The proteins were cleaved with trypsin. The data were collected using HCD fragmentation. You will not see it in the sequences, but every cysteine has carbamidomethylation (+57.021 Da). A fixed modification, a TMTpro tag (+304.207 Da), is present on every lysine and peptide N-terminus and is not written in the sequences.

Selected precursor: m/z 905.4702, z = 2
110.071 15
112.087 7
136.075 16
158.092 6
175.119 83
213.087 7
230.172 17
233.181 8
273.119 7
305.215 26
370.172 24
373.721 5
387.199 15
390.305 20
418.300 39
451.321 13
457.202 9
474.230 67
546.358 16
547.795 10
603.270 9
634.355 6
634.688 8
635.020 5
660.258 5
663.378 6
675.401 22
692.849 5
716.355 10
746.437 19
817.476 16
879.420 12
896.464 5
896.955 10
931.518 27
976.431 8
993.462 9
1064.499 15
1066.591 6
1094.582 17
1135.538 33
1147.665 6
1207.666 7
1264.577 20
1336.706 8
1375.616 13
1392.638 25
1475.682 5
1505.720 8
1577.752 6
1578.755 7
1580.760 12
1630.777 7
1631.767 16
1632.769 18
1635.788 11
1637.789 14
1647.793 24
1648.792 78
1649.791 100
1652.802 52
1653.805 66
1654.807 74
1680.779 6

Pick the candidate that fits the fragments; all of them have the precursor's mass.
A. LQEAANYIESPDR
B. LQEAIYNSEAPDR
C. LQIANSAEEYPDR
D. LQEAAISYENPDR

Candidate A, LQEAANYIESPDR. The counts of b and y ions that match are 20 for A, 11 for B, 7 for C and 13 for D.

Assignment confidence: near certain
Fragment assignments: {"175.119": "y1", "474.230": "y4", "418.300": "b1", "1135.538": "y10", "931.518": "b6", "305.215": "tag ion", "1392.638": "y12", "370.172": "y3-NH3", "675.401": "b3", "390.305": "a1", "1264.577": "y11", "746.437": "b4", "1094.582": "b7", "546.358": "b2", "817.476": "b5", "136.075": "Imm-Y", "387.199": "y3", "1064.499": "y9", "1375.616": "y12-NH3", "879.420": "y7", "896.955": "parent-NH3 2+", "716.355": "y6", "603.270": "y5", "993.462": "y8", "457.202": "y4-NH3", "976.431": "y8-NH3", "1336.706": "b9", "112.087": "Imm-R-NH3", "1207.666": "b8", "273.119": "y2-NH3", "213.087": "int PD", "1066.591": "a7", "158.092": "y1-NH3", "896.464": "parent-H2O 2+"}